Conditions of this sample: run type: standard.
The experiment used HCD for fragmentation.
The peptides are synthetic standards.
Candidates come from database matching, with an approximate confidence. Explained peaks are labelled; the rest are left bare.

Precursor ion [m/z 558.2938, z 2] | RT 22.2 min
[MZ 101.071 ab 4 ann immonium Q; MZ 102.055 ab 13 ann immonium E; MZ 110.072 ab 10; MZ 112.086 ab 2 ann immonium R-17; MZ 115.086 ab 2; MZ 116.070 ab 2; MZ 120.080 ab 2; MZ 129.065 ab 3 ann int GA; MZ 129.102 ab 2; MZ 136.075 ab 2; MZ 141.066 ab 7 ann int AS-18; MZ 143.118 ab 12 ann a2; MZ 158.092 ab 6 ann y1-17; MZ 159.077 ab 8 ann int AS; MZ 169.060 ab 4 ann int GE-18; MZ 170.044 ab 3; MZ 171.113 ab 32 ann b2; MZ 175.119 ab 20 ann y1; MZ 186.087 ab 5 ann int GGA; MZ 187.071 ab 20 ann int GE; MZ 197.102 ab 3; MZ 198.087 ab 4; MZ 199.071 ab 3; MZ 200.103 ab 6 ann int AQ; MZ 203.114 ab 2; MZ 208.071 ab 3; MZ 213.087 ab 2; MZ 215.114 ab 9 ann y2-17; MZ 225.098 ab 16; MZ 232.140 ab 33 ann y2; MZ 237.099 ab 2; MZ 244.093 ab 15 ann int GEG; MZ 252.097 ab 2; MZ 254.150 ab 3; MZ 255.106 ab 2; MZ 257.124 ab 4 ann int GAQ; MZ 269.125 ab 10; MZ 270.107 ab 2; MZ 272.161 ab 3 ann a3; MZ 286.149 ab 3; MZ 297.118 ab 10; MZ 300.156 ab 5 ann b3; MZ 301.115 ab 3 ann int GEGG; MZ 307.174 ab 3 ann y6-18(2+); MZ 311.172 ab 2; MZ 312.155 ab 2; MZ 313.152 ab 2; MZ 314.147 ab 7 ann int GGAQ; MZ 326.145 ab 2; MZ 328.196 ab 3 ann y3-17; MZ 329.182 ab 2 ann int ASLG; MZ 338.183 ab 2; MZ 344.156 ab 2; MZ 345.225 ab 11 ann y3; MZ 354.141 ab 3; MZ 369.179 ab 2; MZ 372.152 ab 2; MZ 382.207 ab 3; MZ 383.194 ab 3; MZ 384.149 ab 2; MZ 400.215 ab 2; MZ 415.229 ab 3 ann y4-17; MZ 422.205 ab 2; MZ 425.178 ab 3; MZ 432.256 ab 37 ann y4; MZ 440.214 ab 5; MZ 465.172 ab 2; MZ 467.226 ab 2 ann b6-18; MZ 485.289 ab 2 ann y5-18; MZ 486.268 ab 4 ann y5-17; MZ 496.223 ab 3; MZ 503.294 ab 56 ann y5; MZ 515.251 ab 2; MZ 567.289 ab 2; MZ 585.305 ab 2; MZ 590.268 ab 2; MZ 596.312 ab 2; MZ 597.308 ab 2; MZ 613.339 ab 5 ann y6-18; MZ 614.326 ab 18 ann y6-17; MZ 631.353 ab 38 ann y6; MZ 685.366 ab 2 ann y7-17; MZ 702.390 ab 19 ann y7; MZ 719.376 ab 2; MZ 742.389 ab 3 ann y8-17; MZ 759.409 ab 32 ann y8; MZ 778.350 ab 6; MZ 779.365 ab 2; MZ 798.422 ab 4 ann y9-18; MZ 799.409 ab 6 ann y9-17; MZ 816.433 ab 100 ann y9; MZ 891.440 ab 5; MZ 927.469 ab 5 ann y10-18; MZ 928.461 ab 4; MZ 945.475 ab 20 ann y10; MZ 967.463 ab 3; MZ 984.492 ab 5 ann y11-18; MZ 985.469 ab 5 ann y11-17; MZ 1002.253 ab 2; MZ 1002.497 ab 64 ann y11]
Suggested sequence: LGEGGAQASLGR, 0.99
Modified residues: none
Monoisotopic mass: 1114.5731 Da
Error: -0.0 ppm
Matched intensity: 80%
Bonds covered: 11 of 11